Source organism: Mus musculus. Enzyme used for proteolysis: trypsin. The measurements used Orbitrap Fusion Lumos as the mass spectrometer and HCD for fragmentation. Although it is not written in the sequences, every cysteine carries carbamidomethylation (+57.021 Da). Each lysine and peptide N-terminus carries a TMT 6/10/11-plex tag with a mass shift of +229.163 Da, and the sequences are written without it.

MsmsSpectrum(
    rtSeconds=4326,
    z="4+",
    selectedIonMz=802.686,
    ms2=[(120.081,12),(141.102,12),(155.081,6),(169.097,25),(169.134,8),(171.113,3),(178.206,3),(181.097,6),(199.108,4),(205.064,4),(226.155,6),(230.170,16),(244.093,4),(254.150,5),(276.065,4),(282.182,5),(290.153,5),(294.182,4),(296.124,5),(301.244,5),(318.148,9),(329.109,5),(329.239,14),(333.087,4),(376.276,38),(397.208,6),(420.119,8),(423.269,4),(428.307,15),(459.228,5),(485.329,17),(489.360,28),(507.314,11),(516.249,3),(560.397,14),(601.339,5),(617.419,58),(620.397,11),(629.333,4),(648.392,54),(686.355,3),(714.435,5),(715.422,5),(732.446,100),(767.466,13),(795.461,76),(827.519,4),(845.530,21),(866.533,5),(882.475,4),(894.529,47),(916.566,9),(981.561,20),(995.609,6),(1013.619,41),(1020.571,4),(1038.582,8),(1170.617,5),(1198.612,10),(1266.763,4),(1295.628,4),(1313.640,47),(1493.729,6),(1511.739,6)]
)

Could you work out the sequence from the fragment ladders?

The neutral mass is 3206.715 Da for the 4+ precursor at m/z 802.686.

y series (read from the C-terminus; start 19.018, water plus a proton):
y1 376.276: +357.258 = K(+229.16)
y2 489.360: +113.084 = L/I
y3 560.397: +71.037 = A
y4 617.419: +57.022 = G
y5 732.446: +115.027 = possibly D
y6 845.530: +113.084 = L/I
y7 916.566: +71.036 = A
y8 1013.619: +97.053 = P
y(n) 1266.763: +253.144 = maybe P + R; order not shown
Step from the final y ion to the whole peptide (MH+): 1940.96 = a gap that this step does not resolve

We read the b series from the N-terminus, starting from a proton (1.007):
b1 329.239: +328.232 = V with the terminal +229.16
b2 428.307: +99.068 = V
b3 485.329: +57.022 = G
b4 648.392: +163.063 = Y
b5 795.461: +147.069 = F
b6 894.529: +99.068 = V
b7 981.561: +87.032 = S
b8 1038.582: +57.021 = G
b9 1198.612: +160.030 = C(+57.02)
b10 1313.640: +115.028 = D
b12 1511.739: +198.099 = maybe P + T; order not shown

The complement of y 1266.763 lies 430.23 from b 1511.739: a gap that this step does not resolve

Combined: VVGYFVSGCD<gap 198.099><gap 430.23><gap 253.144>PAL<gap 115.027>GALK. These steps give only the mass of each gap. L is written for L/I.

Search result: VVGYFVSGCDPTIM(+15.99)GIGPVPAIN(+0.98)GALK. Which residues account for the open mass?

198.099 Da is PT, whose residues add up to 198.100.
430.23 Da is IM(+15.99)GI, whose residues add up to 430.225.
253.144 Da is GPV, whose residues add up to 253.143.
115.027 Da is N(+0.98), whose residues add up to 115.027.
Calculated mass 3206.713 Da; observed 3206.715 Da.

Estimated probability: 98%
Labelled peaks: 376.276 -> y1, 489.360 -> y2, 560.397 -> y3, 617.419 -> y4, 732.446 -> y5, 845.530 -> y6, 423.269 -> y6^2+, 916.566 -> y7, 1013.619 -> y8, 507.314 -> y8^2+, 1266.763 -> y11, 329.239 -> b1, 428.307 -> b2, 485.329 -> b3, 648.392 -> b4, 795.461 -> b5, 894.529 -> b6, 981.561 -> b7, 1038.582 -> b8, 1198.612 -> b9, 1313.640 -> b10, 1511.739 -> b12, 715.422 -> y5-NH3, 1020.571 -> b8-H2O, 1295.628 -> b10-H2O, 1493.729 -> b12-H2O, 301.244 -> a1, 620.397 -> a4, 767.466 -> a5, 866.533 -> a6, 1170.617 -> a9, 141.102 -> internal-PA-CO, 155.081 -> internal-GP, 169.097 -> internal-PA, 171.113 -> internal-GI, 181.097 -> internal-PT-H2O, 199.108 -> internal-PT, 205.064 -> internal-M(+15.99)G, 244.093 -> internal-N(+0.98)GA, 254.150 -> internal-GPV, 276.065 -> internal-CD, 282.182 -> internal-PAI, 294.182 -> internal-PVP, 318.148 -> internal-IM(+15.99)G, 333.087 -> internal-GCD, 397.208 -> internal-PAIN(+0.98), 420.119 -> internal-SGCD, 459.228 -> internal-PTIM(+15.99), 516.249 -> internal-PTIM(+15.99)G, 629.333 -> internal-PTIM(+15.99)GI, 120.081 -> imm(F), 230.170 -> tag ion